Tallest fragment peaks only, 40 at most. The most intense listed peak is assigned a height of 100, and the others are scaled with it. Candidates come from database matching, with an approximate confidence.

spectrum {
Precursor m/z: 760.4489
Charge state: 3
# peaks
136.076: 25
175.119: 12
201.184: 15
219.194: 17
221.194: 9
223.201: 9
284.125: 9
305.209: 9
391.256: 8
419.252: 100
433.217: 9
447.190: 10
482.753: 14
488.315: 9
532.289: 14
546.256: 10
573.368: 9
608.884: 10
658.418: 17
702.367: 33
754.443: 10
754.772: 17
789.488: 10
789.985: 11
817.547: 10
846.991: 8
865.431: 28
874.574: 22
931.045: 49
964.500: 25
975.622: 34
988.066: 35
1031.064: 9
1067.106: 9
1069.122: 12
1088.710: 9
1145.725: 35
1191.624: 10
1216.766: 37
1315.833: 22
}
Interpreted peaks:
* 175.119 = y1 +R
* 817.547 = y4 +PLK[+304.2054]
* 874.574 = y5 +G
* 975.622 = y6 +T
* 488.315 = y6 2+
* 1088.710 = y7 +I
* 1145.725 = y8 +G
* 573.368 = y8 2+
* 1216.766 = y9 +A
* 608.884 = y9 2+
* 1315.833 = y10 +V
* 658.418 = y10 2+
* 789.488 = y12 2+ +YV
* 846.991 = y13 2+ +D
* 931.045 = y15 2+ +PA
* 419.252 = b1 +[+304.2054]-N
* 702.367 = b4 +PAD
* 865.431 = b5 +Y
* 964.500 = b6 +V
* 1191.624 = b9 +VAG
* 391.256 = a1
* 754.443 = precursor-H2O 3+
* 754.772 = precursor-NH3 3+
* 284.125 = internal PAD
* 546.256 = internal PADYV
* 136.076 = imm Y
* 305.209 = intact tag
* 789.985 = y12 2+ isotope
Rank 1: [+304.2054]-NPADYVVAGITGPLK[+304.2054]R (high, 99%)
Modifications: an iTRAQ 8-plex tag on the N-terminus and an iTRAQ 8-plex tag on K15 | Elemental formula: C89[13C]14H171N27[15N]2O28 | Calculated monoisotopic mass: 2278.3259 Da | Precursor mass error: -0.4 ppm | Bond coverage: 12 of 15 | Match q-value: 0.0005 | Protein's organism: Phaeodactylum tricornutum | Measured neutral mass: 2278.325 Da

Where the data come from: Species of origin: Phaeodactylum tricornutum. Sample details: material: cells. The proteins were cleaved with trypsin. The data come from LTQ Orbitrap Velos.